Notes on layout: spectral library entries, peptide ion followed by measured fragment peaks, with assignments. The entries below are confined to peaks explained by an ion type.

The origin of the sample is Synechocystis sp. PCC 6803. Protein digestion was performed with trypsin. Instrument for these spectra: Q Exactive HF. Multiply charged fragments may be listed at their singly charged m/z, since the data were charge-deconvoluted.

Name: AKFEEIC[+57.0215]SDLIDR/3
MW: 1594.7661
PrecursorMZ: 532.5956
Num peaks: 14
120.081 24 imm F
133.043 63 imm C(cam)
175.119 61 y1
200.139 9 b2
290.146 25 y2
363.097 22 internal-C[+57.0215]SD
403.229 64 y3
406.160 20 internal-FEE
516.313 69 y4
605.292 25 b5
631.341 32 y5
700.364 15 b6-H2O
718.373 100 b6
878.404 35 b7
Conf.: very strong